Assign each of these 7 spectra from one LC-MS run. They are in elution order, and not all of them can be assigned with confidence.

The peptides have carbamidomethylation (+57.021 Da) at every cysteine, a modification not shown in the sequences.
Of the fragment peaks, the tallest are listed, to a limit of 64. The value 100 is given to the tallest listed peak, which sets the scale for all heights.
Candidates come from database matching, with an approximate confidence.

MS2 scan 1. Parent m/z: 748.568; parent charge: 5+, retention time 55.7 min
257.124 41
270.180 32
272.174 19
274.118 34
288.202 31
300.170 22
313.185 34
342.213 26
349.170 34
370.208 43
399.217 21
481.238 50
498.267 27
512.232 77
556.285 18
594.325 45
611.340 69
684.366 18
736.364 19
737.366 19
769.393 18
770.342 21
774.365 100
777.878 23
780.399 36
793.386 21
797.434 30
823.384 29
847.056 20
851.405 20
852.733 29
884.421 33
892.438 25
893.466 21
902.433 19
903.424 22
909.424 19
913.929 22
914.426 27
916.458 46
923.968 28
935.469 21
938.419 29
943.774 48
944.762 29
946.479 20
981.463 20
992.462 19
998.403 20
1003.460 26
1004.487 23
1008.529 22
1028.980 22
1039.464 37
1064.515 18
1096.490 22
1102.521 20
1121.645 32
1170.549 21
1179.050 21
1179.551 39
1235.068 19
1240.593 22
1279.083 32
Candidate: LQAANIWLSWAQSGEHDHRPGAPVNTQYVYDSK - 90%
Ions assigned:
257.124 41 internal-AAN
270.180 32 ?
272.174 19 internal-IW-CO
274.118 34 internal-SW
288.202 31 ?
300.170 22 internal-IW
313.185 34 b3
342.213 26 ?
349.170 34 y3
370.208 43 internal-AANI
399.217 21 ?
481.238 50 b5-NH3
498.267 27 b5
512.232 77 y4
556.285 18 ?
594.325 45 b6-NH3
611.340 69 b6
684.366 18 ?
736.364 19 ?
737.366 19 ?
769.393 18 ?
770.342 21 ?
774.365 100 y6
777.878 23 ?
780.399 36 b7-NH3
793.386 21 ?
797.434 30 b7
823.384 29 ?
847.056 20 ?
851.405 20 ?
852.733 29 y23^3+
884.421 33 y7-H2O
892.438 25 ?
893.466 21 ?
902.433 19 y7
903.424 22 ?
909.424 19 ?
913.929 22 ?
914.426 27 ?
916.458 46 y16^2+
923.968 28 ?
935.469 21 ?
938.419 29 ?
943.774 48 y25^3+
944.762 29 ?
946.479 20 b26^3+
981.463 20 y26^3+
992.462 19 ?
998.403 20 ?
1003.460 26 y8
1004.487 23 ?
1008.529 22 ?
1028.980 22 ?
1039.464 37 ?
1064.515 18 ?
1096.490 22 ?
1102.521 20 ?
1121.645 32 ?
1170.549 21 y21-NH3^2+
1179.050 21 y21^2+
1179.551 39 y21^2+ iso1
1235.068 19 ?
1240.593 22 ?
1279.083 32 ?

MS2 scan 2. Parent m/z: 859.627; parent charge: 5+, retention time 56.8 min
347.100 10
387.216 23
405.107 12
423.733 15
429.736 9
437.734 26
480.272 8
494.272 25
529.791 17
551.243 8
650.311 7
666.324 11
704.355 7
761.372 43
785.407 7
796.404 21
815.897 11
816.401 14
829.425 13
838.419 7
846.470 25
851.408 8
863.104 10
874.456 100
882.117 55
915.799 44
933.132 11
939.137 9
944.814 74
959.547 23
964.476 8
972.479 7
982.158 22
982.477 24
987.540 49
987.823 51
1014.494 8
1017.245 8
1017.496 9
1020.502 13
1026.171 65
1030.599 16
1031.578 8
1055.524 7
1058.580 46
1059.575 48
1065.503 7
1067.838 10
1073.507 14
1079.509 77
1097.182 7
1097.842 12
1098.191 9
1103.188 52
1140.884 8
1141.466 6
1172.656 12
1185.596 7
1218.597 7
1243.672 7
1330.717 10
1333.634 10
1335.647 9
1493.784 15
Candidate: MVRPGYGLLACDESTGTVGTRLESIGLENTEENRQVWR - 90%
Ions assigned:
347.100 10 internal-ACD
387.216 23 b3
405.107 12 internal-CDE
423.733 15 ?
429.736 9 y6^2+
437.734 26 b8^2+
480.272 8 ?
494.272 25 b9^2+
529.791 17 b10^2+
551.243 8 ?
650.311 7 ?
666.324 11 y10^2+
704.355 7 b6
761.372 43 b7
785.407 7 ?
796.404 21 y20^3+
815.897 11 y13^2+
816.401 14 y13^2+ iso1
829.425 13 y21^3+
838.419 7 ?
846.470 25 ?
851.408 8 ?
863.104 10 y22^3+
874.456 100 b8
882.117 55 y23^3+
915.799 44 y24^3+
933.132 11 ?
939.137 9 ?
944.814 74 y25^3+
959.547 23 a9
964.476 8 ?
972.479 7 ?
982.158 22 ?
982.477 24 ?
987.540 49 b9
987.823 51 y26^3+
1014.494 8 ?
1017.245 8 ?
1017.496 9 ?
1020.502 13 ?
1026.171 65 y27^3+
1030.599 16 ?
1031.578 8 ?
1055.524 7 ?
1058.580 46 b10
1059.575 48 b10 iso1
1065.503 7 ?
1067.838 10 ?
1073.507 14 ?
1079.509 77 y28^3+
1097.182 7 ?
1097.842 12 ?
1098.191 9 ?
1103.188 52 b31^3+
1140.884 8 y30^3+
1141.466 6 ?
1172.656 12 ?
1185.596 7 y20-NH3^2+
1218.597 7 b11
1243.672 7 ?
1330.717 10 ?
1333.634 10 b12
1335.647 9 ?
1493.784 15 ?

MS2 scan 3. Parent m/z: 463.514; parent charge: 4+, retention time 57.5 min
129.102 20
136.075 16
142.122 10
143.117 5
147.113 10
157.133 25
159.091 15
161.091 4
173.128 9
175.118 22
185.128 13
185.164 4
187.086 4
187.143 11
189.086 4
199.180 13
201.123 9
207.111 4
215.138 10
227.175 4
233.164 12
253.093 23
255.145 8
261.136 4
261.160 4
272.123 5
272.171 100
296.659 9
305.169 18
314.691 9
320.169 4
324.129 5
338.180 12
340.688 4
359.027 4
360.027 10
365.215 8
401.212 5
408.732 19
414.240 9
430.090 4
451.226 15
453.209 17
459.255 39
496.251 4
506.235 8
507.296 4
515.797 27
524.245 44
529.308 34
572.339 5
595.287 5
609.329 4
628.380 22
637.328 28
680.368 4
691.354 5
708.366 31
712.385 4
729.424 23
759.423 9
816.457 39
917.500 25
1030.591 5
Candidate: SLHDALAILTSTVKEPR - 99%
Ions assigned:
129.102 20 ?
136.075 16 ?
142.122 10 ?
143.117 5 ?
147.113 10 ?
157.133 25 internal-AL-CO
159.091 15 ?
161.091 4 internal-TS-CO
173.128 9 a2
175.118 22 y1
185.128 13 internal-AL
185.164 4 ?
187.086 4 ?
187.143 11 internal-LT-CO
189.086 4 internal-TS
199.180 13 internal-IL-CO
201.123 9 b2
207.111 4 ?
215.138 10 internal-LT
227.175 4 internal-IL
233.164 12 ?
253.093 23 internal-HD
255.145 8 y2-NH3
261.136 4 ?
261.160 4 ?
272.123 5 ?
272.171 100 y2
296.659 9 ?
305.169 18 ?
314.691 9 y5^2+
320.169 4 b3-H2O
324.129 5 internal-HDA
338.180 12 b3
340.688 4 ?
359.027 4 ?
360.027 10 ?
365.215 8 y6^2+
401.212 5 y3
408.732 19 y7^2+
414.240 9 ?
430.090 4 ?
451.226 15 ?
453.209 17 b4
459.255 39 y8^2+
496.251 4 a5
506.235 8 b5-H2O
507.296 4 ?
515.797 27 y9^2+
524.245 44 b5
529.308 34 y4
572.339 5 y10^2+
595.287 5 ?
609.329 4 a6
628.380 22 y5
637.328 28 b6
680.368 4 a7
691.354 5 ?
708.366 31 b7
712.385 4 ?
729.424 23 y6
759.423 9 ?
816.457 39 y7
917.500 25 y8
1030.591 5 y9

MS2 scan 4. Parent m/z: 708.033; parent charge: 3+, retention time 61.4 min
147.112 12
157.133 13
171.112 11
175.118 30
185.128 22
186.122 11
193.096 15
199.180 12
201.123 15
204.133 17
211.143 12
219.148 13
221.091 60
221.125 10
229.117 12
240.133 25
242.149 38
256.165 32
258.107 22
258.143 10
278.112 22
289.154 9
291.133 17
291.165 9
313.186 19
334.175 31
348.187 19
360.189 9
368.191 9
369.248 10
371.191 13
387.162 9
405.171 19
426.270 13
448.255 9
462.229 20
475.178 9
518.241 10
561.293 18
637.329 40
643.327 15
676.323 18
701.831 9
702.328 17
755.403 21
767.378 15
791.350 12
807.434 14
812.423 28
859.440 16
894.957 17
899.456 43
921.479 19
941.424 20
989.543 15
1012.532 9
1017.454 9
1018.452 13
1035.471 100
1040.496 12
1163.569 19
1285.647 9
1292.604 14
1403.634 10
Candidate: YGLAALLQEKPFDDVNGSGK - 99%
Ions assigned:
147.112 12 y1
157.133 13 internal-LA-CO
171.112 11 internal-GL
175.118 30 ?
185.128 22 internal-LA
186.122 11 y2-H2O
193.096 15 a2
199.180 12 ?
201.123 15 ?
204.133 17 y2
211.143 12 ?
219.148 13 ?
221.091 60 b2
221.125 10 ?
229.117 12 ?
240.133 25 internal-EK-H2O
242.149 38 internal-LQ
256.165 32 internal-LAA
258.107 22 internal-QE
258.143 10 internal-EK
278.112 22 ?
289.154 9 ?
291.133 17 ?
291.165 9 y3
313.186 19 internal-GLAA
334.175 31 b3
348.187 19 y4
360.189 9 ?
368.191 9 ?
369.248 10 internal-LAAL
371.191 13 internal-LQE
387.162 9 ?
405.171 19 ?
426.270 13 internal-ALLQ
448.255 9 ?
462.229 20 y5
475.178 9 internal-PFDD
518.241 10 y10^2+
561.293 18 y6
637.329 40 ?
643.327 15 ?
676.323 18 y7
701.831 9 y13-H2O^2+
702.328 17 y13-NH3^2+
755.403 21 ?
767.378 15 y14^2+
791.350 12 y8
807.434 14 ?
812.423 28 ?
859.440 16 y16^2+
894.957 17 y17^2+
899.456 43 ?
921.479 19 ?
941.424 20 ?
989.543 15 ?
1012.532 9 ?
1017.454 9 y10-H2O
1018.452 13 y10-NH3
1035.471 100 y10
1040.496 12 ?
1163.569 19 y11
1285.647 9 ?
1292.604 14 y12
1403.634 10 y13-NH3
Likely co-fragmented peptide: VGGLNQEAGDVYNVAGELYR (3+, m/z 708.68): y1 = 175.12; y5 = 637.33; y7 = 807.43; y8 = 921.48; b10 = 941.42; b11 = 1040.50

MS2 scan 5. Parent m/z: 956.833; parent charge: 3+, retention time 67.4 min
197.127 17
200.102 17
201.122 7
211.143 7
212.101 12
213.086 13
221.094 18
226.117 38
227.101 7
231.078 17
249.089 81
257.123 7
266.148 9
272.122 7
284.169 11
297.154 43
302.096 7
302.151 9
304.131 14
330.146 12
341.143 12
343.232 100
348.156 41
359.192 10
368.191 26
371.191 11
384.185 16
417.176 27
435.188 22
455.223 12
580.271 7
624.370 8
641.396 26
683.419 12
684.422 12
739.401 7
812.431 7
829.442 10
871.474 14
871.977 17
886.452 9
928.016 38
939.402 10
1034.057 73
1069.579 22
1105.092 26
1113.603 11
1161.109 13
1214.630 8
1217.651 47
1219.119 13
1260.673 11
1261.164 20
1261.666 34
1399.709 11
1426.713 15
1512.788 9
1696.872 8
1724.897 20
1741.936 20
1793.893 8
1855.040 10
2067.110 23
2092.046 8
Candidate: M(ox)TVSPQAAPDLPETIRIEFDQGLPVK - 90%
Ions assigned:
197.127 17 internal-PV
200.102 17 internal-QA
201.122 7 internal-TV
211.143 7 internal-LP
212.101 12 ?
213.086 13 internal-PD
221.094 18 a2
226.117 38 internal-PQ
227.101 7 internal-PE
231.078 17 b2-H2O
249.089 81 b2
257.123 7 ?
266.148 9 ?
272.122 7 ?
284.169 11 ?
297.154 43 internal-PQA
302.096 7 ?
302.151 9 ?
304.131 14 ?
330.146 12 b3-H2O
341.143 12 ?
343.232 100 y3
348.156 41 b3
359.192 10 ?
368.191 26 internal-PQAA
371.191 11 b4-CH4SO
384.185 16 internal-SPQA
417.176 27 b4-H2O
435.188 22 b4
455.223 12 ?
580.271 7 internal-PQAAPD
624.370 8 y6-NH3
641.396 26 y6
683.419 12 ?
684.422 12 ?
739.401 7 y7-NH3
812.431 7 ?
829.442 10 ?
871.474 14 y15^2+
871.977 17 y15^2+ iso1
886.452 9 y8-NH3
928.016 38 y16^2+
939.402 10 ?
1034.057 73 y18^2+
1069.579 22 y19^2+
1105.092 26 y20^2+
1113.603 11 ?
1161.109 13 ?
1214.630 8 ?
1217.651 47 y22^2+
1219.119 13 ?
1260.673 11 ?
1261.164 20 y23^2+
1261.666 34 y23^2+ iso1
1399.709 11 ?
1426.713 15 ?
1512.788 9 ?
1696.872 8 ?
1724.897 20 y15-NH3
1741.936 20 y15
1793.893 8 ?
1855.040 10 y16
2067.110 23 y18
2092.046 8 ?

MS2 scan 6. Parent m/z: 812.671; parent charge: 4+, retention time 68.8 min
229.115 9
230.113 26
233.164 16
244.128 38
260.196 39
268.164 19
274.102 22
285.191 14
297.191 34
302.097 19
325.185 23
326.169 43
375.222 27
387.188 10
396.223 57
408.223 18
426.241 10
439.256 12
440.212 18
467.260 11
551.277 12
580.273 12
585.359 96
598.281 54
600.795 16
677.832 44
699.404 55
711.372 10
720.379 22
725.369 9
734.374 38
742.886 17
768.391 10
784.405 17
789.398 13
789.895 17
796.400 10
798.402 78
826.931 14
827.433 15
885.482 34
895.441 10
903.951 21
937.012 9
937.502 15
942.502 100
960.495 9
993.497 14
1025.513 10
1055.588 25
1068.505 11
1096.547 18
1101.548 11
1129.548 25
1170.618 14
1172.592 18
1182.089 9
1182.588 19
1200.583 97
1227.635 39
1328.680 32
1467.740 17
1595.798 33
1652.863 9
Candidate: DGELKRDESVAPGLQPGGLTGDLGWNPLDIK - 50%; alternatively DGEIKRDESVAPGLQPGGLTGDLGWNPLDIK - 50%
Mass alone cannot separate the I and L versions.
Ions assigned, assuming the first:
229.115 9 internal-DL
230.113 26 ?
233.164 16 ?
244.128 38 ?
260.196 39 y2
268.164 19 internal-VAP
274.102 22 a3
285.191 14 ?
297.191 34 ?
302.097 19 b3
325.185 23 internal-NPL
326.169 43 internal-PLD
375.222 27 y3
387.188 10 internal-ESVA
396.223 57 internal-PGLQ
408.223 18 ?
426.241 10 ?
439.256 12 internal-PLDI
440.212 18 internal-NPLD
467.260 11 ?
551.277 12 ?
580.273 12 ?
585.359 96 y5
598.281 54 ?
600.795 16 b11^2+
677.832 44 b13^2+
699.404 55 y6
711.372 10 ?
720.379 22 ?
725.369 9 b14-H2O^2+
734.374 38 b14^2+
742.886 17 ?
768.391 10 ?
784.405 17 ?
789.398 13 b15-H2O^2+
789.895 17 b15-NH3^2+
796.400 10 b7-H2O
798.402 78 b15^2+
826.931 14 y16^2+
827.433 15 y16^2+ iso1
885.482 34 y7
895.441 10 b18-NH3^2+
903.951 21 b18^2+
937.012 9 ?
937.502 15 ?
942.502 100 y8
960.495 9 b19^2+
993.497 14 ?
1025.513 10 ?
1055.588 25 y9
1068.505 11 ?
1096.547 18 ?
1101.548 11 a10
1129.548 25 b10
1170.618 14 y10
1172.592 18 a11
1182.089 9 b24^2+
1182.588 19 b24^2+ iso1
1200.583 97 b11
1227.635 39 y11
1328.680 32 y12
1467.740 17 b14
1595.798 33 b15
1652.863 9 y16

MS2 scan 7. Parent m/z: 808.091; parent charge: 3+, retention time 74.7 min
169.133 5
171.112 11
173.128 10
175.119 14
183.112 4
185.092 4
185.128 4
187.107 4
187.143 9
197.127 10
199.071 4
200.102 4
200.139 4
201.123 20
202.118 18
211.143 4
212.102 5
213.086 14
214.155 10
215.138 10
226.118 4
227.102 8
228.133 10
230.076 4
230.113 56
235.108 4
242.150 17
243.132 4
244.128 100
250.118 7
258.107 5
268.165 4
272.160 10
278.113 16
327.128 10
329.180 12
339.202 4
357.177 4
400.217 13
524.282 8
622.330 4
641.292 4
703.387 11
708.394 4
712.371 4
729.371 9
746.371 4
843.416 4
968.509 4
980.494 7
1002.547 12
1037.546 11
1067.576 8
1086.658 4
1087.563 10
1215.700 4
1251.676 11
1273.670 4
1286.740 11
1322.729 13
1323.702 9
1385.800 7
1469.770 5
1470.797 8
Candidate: TGIQIYNYFATLDEKYEILK - 90%
Ions assigned:
169.133 5 ?
171.112 11 ?
173.128 10 ?
175.119 14 ?
183.112 4 ?
185.092 4 ?
185.128 4 ?
187.107 4 ?
187.143 9 y3^2+
197.127 10 ?
199.071 4 ?
200.102 4 ?
200.139 4 ?
201.123 20 ?
202.118 18 ?
211.143 4 ?
212.102 5 ?
213.086 14 ?
214.155 10 ?
215.138 10 ?
226.118 4 ?
227.102 8 ?
228.133 10 ?
230.076 4 ?
230.113 56 ?
235.108 4 ?
242.150 17 ?
243.132 4 ?
244.128 100 ?
250.118 7 ?
258.107 5 ?
268.165 4 ?
272.160 10 b3
278.113 16 ?
327.128 10 ?
329.180 12 ?
339.202 4 ?
357.177 4 ?
400.217 13 b4
524.282 8 ?
622.330 4 ?
641.292 4 ?
703.387 11 ?
708.394 4 ?
712.371 4 ?
729.371 9 ?
746.371 4 ?
843.416 4 ?
968.509 4 ?
980.494 7 ?
1002.547 12 ?
1037.546 11 y8
1067.576 8 ?
1086.658 4 ?
1087.563 10 ?
1215.700 4 ?
1251.676 11 y10
1273.670 4 ?
1286.740 11 ?
1322.729 13 ?
1323.702 9 ?
1385.800 7 ?
1469.770 5 y12
1470.797 8 ?

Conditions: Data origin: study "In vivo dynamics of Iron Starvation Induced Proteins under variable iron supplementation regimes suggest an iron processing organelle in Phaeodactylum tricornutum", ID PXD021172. Organism(s): Phaeodactylum tricornutum. Recorded for this sample: material: cells. Enzyme used for proteolysis: trypsin. The data come from Q Exactive Plus.